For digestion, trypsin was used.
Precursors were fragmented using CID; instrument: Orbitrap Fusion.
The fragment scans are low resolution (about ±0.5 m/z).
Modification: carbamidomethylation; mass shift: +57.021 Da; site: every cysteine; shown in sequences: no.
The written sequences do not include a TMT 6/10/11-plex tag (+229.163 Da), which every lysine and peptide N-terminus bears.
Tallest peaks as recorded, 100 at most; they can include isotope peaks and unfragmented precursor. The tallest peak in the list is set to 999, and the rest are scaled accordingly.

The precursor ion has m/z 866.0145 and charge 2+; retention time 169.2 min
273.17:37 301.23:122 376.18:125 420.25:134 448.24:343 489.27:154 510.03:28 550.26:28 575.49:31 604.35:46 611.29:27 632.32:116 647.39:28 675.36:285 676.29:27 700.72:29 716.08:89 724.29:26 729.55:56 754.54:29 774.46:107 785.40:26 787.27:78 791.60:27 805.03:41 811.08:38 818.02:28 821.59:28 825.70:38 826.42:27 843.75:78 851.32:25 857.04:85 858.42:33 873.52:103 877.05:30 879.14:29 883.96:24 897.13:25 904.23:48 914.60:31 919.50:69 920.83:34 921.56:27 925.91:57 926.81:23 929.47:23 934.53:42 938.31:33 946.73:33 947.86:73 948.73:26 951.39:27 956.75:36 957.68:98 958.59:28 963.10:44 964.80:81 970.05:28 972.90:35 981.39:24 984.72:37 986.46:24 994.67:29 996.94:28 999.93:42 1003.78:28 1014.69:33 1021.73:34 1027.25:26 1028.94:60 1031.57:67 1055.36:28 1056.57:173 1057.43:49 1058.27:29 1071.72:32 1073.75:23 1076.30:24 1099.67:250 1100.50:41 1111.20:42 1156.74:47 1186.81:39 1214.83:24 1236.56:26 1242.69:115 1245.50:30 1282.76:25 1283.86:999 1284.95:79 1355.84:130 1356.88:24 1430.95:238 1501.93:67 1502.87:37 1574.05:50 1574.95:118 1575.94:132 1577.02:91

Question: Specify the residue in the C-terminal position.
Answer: K = lysine.

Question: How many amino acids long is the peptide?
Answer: It contains 11 residues.

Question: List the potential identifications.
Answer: AFPSPEVVWLK
Posterior probability: 99%

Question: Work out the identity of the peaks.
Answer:
273.17,a1
301.23,b1
376.18,y1
420.25,a2
448.24,b2
489.27,y2
604.35,a4
632.32,b4
675.36,y3
676.29,y3 13C
716.08,y10++
774.46,y4
857.04,precursor-H2O++
858.42,b6
873.52,y5
929.47,a7
957.68,b7
958.59,b7 13C
1056.57,b8
1057.43,b8 13C
1099.67,y7
1100.50,y7 13C
1242.69,b9
1283.86,y9
1284.95,y9 13C
1355.84,b10
1356.88,b10 13C
1430.95,y10

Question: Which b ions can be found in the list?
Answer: b1, b2, b4, b6, b7, b8, b9 and b10.

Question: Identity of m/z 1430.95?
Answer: For m/z 1430.95, the assignment is y10: the last 10 residues (FPSPEVVWLK), charge 1+.

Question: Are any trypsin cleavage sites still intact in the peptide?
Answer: Count: 0.